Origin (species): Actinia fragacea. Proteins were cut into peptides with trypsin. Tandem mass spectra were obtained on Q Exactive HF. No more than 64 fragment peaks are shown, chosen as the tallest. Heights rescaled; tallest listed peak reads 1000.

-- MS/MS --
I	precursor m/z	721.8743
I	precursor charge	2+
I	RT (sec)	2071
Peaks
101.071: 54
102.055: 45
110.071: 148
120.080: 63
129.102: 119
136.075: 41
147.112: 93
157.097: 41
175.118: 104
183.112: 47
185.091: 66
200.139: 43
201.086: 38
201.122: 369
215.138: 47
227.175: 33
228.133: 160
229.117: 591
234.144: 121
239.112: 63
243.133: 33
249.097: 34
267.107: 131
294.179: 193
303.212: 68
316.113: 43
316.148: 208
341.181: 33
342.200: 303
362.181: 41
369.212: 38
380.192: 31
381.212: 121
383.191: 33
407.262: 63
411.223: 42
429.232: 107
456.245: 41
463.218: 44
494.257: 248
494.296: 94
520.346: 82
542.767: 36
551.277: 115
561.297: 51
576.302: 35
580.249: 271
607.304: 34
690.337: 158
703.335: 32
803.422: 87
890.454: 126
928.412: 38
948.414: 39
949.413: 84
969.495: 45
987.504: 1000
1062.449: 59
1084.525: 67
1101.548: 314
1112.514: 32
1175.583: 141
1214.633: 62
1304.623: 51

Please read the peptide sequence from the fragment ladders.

Precursor m/z 721.8743, charge 2+, neutral mass 1441.734 Da.

Beginning at water plus a proton (19.018), read the y ions from the C-terminus:
y1 175.118: +156.100 = R
y2 303.212: +128.094 = K
y4 561.297: +258.085 = a gap consistent with E + E
y5 690.337: +129.040 = E
y6 803.422: +113.085 = L/I
y7 890.454: +87.032 = S
y8 987.504: +97.050 = P
y9 1101.548: +114.044 = N
y10 1214.633: +113.085 = L/I
From: last y ion; to: whole peptide (MH+); difference: 228.11 = a gap consistent with D + L/I, or E + V, or M + P

Beginning at a proton (1.007), read the b ions from the N-terminus:
b2 229.117: +228.110 = a gap consistent with D + L/I, or E + V, or M + P
b3 342.200: +113.083 = L/I
b4 456.245: +114.045 = N

Result: (228.110 Da)LNPSLE(258.085 Da)KR, incomplete where a mass is shown. I and L are not distinguished.

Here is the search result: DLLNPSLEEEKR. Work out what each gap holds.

228.110 = DL (calculated 228.111)
258.085 = EE (calculated 258.085)
Its calculated mass is 1441.741 Da, and the precursor gives 1441.734.

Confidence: 0.99
Marked peaks: y8 (987.504), b2 (229.117), a2 (201.122), y9 (1101.548), b3 (342.200), y8²⁺ (494.257), internal-LN (228.133), y5 (690.337), y7 (890.454), y9²⁺ (551.277), y1 (175.118), y6 (803.422), y2 (303.212), y9-NH3 (1084.525), internal-PS (185.091), y10 (1214.633), y4 (561.297), internal-LE-CO (215.138), imm. E (102.055), y8-H2O (969.495), internal-LN-CO (200.139), internal-PS-CO (157.097), b4 (456.245), y9-NH3²⁺ (542.767), internal-LE (243.133), internal-LL (227.175)